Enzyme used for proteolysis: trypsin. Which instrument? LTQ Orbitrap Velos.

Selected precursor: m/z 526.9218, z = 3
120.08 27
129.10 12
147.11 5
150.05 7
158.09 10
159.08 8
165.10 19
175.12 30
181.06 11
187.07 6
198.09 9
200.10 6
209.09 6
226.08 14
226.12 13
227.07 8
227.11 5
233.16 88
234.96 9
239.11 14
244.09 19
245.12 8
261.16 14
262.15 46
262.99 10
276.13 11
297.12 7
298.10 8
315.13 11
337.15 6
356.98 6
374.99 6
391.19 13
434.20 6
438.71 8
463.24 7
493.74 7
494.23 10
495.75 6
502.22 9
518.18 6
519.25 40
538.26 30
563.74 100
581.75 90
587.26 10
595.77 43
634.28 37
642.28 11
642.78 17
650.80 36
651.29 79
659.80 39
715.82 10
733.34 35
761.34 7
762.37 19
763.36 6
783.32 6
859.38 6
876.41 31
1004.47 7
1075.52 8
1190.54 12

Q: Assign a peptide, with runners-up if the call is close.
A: LFQDAQNKDQESR [0.99]

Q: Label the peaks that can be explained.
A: 120.08 -> F immonium | 158.09 -> y1-NH3 | 159.08 -> internal-DA-CO | 175.12 -> y1 | 187.07 -> internal-DA | 200.10 -> internal-AQ | 233.16 -> a2 | 244.09 -> internal-QD | 245.12 -> y2-NH3 | 261.16 -> b2 | 262.15 -> y2 | 276.13 -> internal-FQ | 315.13 -> internal-QDA | 391.19 -> y3 | 438.71 -> y7(2+) | 493.74 -> y8-H2O(2+) | 494.23 -> y8-NH3(2+) | 502.22 -> y4-NH3 | 519.25 -> y4 | 538.26 -> y9(2+) | 587.26 -> y10-NH3(2+) | 595.77 -> y10(2+) | 634.28 -> y5 | 650.80 -> b11-NH3(2+) | 651.29 -> y11-NH3(2+) | 659.80 -> y11(2+) | 733.34 -> y12(2+) | 762.37 -> y6 | 859.38 -> y7-NH3 | 876.41 -> y7 | 1004.47 -> y8 | 1190.54 -> y10

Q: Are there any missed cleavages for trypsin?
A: The number of missed sites is 1: after K8.

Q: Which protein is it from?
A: DnaJ homolog subfamily C member 3 (MGAL_10B059876, A0A8B6BPW4), residues 360 to 372.

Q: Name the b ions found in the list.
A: b2.

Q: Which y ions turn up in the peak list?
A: y1, y2, y3, y4, y5, y6, y7, y8, y9, y10, y11 and y12.